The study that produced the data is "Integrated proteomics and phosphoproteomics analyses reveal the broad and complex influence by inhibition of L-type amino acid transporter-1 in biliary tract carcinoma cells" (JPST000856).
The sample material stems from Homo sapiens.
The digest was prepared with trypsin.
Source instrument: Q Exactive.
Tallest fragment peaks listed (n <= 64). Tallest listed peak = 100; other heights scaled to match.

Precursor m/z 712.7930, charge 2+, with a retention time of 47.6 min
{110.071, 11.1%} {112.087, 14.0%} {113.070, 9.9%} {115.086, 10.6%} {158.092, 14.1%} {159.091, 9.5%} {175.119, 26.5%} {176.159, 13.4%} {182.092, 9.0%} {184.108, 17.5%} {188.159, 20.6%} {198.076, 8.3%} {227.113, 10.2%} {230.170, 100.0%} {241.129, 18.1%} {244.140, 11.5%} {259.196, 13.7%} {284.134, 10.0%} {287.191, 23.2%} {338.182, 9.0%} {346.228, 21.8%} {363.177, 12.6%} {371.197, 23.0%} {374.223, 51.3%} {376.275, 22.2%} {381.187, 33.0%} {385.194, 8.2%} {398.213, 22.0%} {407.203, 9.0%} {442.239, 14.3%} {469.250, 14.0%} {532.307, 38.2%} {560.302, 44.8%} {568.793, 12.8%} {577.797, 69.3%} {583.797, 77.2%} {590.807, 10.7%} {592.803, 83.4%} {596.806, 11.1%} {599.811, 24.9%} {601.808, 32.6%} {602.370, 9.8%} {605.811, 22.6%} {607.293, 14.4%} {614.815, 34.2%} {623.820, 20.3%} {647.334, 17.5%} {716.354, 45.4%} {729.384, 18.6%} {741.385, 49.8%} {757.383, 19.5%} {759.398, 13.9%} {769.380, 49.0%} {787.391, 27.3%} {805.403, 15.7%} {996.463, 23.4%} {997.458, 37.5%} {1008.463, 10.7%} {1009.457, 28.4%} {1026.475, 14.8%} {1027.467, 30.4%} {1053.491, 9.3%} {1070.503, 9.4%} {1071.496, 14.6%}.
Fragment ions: 175.12: y1 +R, 287.19: b1 +[TMT6plex]-G, 374.22: b2 +S, 560.30: b3 +W, 647.33: b4 +S, 158.09: y1-NH3, 244.14: y2-H3PO4, 442.24: y4-H3PO4, 716.35: b5-H3PO4, 787.39: b6-H3PO4, 259.20: a1, 346.23: a2, 532.31: a3, 112.09: Imm-R-NH3, 159.09: Imm-W, 230.17: intact tag
Sequences that fit:
1. [TMT6plex]-GSWSS[Phospho]APTS[Phospho]R [55%]
2. [TMT6plex]-GSWSSAPT[Phospho]S[Phospho]R [40%]
3. [TMT6plex]-GSWSS[Phospho]APT[Phospho]SR [5%]
The fragments leave the site open.
Protein match: Pleckstrin homology domain-containing family G member 2 (PLEKHG2, Q9H7P9)
Organism: Homo sapiens
Measured neutral mass: 1423.571 Da